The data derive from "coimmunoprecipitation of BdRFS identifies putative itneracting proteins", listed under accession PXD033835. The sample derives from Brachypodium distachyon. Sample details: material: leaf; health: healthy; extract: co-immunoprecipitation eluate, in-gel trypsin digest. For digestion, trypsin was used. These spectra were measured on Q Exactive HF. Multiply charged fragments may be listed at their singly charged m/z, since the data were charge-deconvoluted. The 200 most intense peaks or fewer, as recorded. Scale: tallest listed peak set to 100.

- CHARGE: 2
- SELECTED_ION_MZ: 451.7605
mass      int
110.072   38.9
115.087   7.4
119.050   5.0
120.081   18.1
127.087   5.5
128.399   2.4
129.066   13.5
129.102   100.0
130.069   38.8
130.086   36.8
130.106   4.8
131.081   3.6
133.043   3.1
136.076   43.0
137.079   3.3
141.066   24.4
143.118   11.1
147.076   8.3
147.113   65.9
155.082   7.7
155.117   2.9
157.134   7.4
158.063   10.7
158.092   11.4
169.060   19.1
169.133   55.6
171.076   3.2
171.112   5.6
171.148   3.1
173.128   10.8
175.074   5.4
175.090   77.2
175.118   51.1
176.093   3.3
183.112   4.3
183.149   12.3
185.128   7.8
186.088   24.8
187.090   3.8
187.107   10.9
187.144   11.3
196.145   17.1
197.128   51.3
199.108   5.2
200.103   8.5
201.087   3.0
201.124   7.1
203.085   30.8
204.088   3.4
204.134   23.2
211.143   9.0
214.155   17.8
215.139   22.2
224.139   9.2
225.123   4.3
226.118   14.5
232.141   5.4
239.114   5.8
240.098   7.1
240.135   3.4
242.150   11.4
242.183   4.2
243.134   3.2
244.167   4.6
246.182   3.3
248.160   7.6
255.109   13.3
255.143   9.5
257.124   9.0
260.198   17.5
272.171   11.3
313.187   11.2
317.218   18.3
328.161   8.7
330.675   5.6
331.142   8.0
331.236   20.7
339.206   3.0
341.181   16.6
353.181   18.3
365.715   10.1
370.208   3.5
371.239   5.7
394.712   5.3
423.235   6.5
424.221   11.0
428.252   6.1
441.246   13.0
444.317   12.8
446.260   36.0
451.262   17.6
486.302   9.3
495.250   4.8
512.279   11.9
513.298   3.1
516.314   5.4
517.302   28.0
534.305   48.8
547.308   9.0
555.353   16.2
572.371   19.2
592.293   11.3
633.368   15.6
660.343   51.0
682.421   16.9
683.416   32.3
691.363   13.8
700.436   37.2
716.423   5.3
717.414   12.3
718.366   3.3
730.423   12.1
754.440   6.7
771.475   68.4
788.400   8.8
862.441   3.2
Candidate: MAQQLALK 0.99
Formula: C39H71N11O11S; Theoretical neutral mass: 901.5055 Da; Precursor error: +1.0 ppm; Intensity explained: 33%; Backbone bonds with an ion: 7 of 7; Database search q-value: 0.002; Protein match: Cysteine synthase (LOC100835065, I1IVG1); Location: 308-315; Species: Brachypodium distachyon; Residues the ladder does not order: none
Marked peaks: 147.113 [y1+]; 260.198 [y2+]; 331.236 [y3+]; 444.317 [y4+]; 572.371 [y5+]; 700.436 [y6+]; 771.475 [y7+]; 203.085 [b2+]; 331.142 [b3+]; 129.102 [y1-H2O+]; 130.086 [y1-NH3+]; 555.353 [y5-NH3+]; 683.416 [y6-NH3+]; 754.440 [y7-NH3+]; 175.090 [a2+]; 313.187 [int. QLA]; 328.161 [int. AQQ]; 370.208 [int. QQL]; 441.246 [int. AQQL]; 130.106 [y1-H2O+ isotope]; 176.093 [a2+ isotope]; 204.088 [b2+ isotope]